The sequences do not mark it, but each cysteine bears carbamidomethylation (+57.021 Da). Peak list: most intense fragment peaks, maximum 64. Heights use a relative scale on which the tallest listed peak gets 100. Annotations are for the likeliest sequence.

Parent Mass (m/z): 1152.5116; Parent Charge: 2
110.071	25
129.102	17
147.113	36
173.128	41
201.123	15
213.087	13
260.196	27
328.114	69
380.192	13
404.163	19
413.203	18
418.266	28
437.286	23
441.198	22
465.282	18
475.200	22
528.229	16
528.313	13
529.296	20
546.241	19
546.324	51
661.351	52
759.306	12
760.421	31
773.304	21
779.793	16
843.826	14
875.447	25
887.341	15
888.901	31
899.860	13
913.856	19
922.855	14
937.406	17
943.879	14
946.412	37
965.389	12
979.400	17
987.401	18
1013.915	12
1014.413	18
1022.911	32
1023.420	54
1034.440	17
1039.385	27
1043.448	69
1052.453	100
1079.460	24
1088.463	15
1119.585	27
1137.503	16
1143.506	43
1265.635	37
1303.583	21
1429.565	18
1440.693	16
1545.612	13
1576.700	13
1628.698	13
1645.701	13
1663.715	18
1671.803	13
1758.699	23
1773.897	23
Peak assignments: y1 +K at 147.113, y2 +L at 260.196, y4 +SA at 418.266, y5 +Q at 546.324, y6 +D at 661.351, y7 +V at 760.421, y8 +D at 875.447, y11 +YVQ at 1265.635, y15 at 1663.715, y16^2 +I at 888.901, y17^2 +D at 946.412, y19^2 +PD at 1052.453, b2 +SL at 201.123, b4 +PD at 413.203, b5 +D at 528.229, b10 at 1039.385, b13 +YVQ at 1429.565, b16 +DVD at 1758.699, y1-H2O at 129.102, y5-H2O at 528.313, y5-NH3 at 529.296, y15-H2O at 1645.701, y17-H2O^2 at 937.406, y19-H2O^2 at 1043.448, a2 at 173.128, prec-H2O^2 at 1143.506, internal-PD at 213.087, internal-PDD at 328.114, internal-LPDD at 441.198
Sequence: SLPDDISSADYVQDVDQSALK with a calcium ion in place of two protons (+37.947 Da); the site is not settled - 90%
Precursor neutral mass: 2303.009 Da

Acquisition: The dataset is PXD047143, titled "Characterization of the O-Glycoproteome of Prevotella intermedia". Sample species: Prevotella intermedia ATCC 25611 = DSM 20706. The proteins had been digested by trypsin. The instrument used was Orbitrap Fusion Lumos.